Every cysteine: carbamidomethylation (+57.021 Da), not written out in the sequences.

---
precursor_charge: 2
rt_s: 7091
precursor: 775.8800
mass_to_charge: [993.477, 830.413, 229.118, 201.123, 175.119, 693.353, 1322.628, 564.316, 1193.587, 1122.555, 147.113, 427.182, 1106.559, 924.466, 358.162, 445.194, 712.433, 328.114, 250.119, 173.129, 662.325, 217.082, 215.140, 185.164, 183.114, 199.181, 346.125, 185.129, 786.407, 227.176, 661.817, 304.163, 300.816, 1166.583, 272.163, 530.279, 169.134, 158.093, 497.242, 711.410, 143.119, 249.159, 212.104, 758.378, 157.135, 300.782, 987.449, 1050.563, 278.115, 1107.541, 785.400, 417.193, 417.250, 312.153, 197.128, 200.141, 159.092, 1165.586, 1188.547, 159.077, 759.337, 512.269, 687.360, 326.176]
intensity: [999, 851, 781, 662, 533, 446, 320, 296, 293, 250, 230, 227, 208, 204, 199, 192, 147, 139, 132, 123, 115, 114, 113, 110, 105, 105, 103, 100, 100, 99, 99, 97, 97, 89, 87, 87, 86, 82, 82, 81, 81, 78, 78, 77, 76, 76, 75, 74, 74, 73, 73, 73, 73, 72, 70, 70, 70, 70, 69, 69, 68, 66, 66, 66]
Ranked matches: {"VEESIYHEFLER": "99%"}
Modified residues: none
Molecular formula: C70H103N17O23
Monoisotopic mass: 1549.7413 Da
Error: +2.7 ppm
Share of listed intensity explained: 63%
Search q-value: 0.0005
Neutral mass: 1549.745 Da
Termini: one end was not made by the enzyme
Annotated peaks: [(158.093, "y1-NH3"), (175.119, "y1"), (201.123, "a2"), (217.082, "internal-ES"), (229.118, "b2"), (304.163, "y2"), (328.114, "internal-EES-H2O"), (346.125, "internal-EES"), (358.162, "b3"), (417.250, "y3"), (427.182, "b4-H2O"), (445.194, "b4"), (497.242, "y7^2"), (564.316, "y4"), (661.817, "y10^2"), (693.353, "y5"), (830.413, "y6"), (987.449, "b8"), (993.477, "y7"), (1106.559, "y8"), (1193.587, "y9"), (1322.628, "y10")]

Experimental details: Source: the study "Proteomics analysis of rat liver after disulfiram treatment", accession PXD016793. This one is from Rattus norvegicus. The sample: strain: Sprague-Dawley; material: liver; treatment: disulfiram; dose: 100 mg/kg body weight; medium: standard diet; time: 12 weeks. Proteins were digested with trypsin. Spectra were acquired by HCD fragmentation; the instrument was Q Exactive.